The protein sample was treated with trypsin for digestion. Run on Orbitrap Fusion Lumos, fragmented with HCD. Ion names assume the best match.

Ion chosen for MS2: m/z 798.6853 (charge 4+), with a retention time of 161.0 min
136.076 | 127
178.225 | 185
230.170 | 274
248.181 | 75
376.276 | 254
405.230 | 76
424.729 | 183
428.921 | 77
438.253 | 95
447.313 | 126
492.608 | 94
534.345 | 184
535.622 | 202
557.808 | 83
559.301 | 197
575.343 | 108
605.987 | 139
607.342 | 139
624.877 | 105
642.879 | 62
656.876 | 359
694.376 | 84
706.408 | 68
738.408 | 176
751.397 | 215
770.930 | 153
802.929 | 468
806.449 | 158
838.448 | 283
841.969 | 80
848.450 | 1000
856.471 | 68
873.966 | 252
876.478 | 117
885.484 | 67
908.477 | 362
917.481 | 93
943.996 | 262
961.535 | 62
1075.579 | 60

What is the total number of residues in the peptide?
The peptide has 23 residues.

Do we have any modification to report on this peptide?
Yes, it has a TMT 6/10/11-plex tag on the N-terminus, a TMT 6/10/11-plex tag on K2, oxidation on M5, carbamidomethylation on C20 and a TMT 6/10/11-plex tag on K23.

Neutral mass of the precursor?
Mass (neutral) 3190.712 Da, computed as (m/z − 1.00728) × 4.

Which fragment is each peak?
y1 +K(tmt) 376.276, y2 +A 447.313, y3 +S 534.345, y4 +C(cam) 694.376, y5 +G 751.397, y6 +P 848.450, y6²⁺ 424.729, y7 +L 961.535, y8 +N 1075.579, b5²⁺ 557.808, b6²⁺ +V 607.342, b6³⁺ 405.230, b7²⁺ +V 656.876, b7³⁺ 438.253, b8²⁺ +Y 738.408, b8³⁺ 492.608, b9²⁺ +E 802.929, b9³⁺ 535.622, b10²⁺ +A 838.448, b10³⁺ 559.301, b11²⁺ +A 873.966, b12²⁺ +S 917.481, b12-H2O²⁺ 908.477, b13-H2O²⁺ 943.996, imm(Y) 136.076, whole tag 230.170

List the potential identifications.
(tmt)-NK(tmt)HEM(ox)VVYEAASAIVNLPGC(cam)SAK(tmt)
Est. probability: 99%

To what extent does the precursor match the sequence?
With a calculated m/z of 798.6845, the error comes to +1.1 ppm.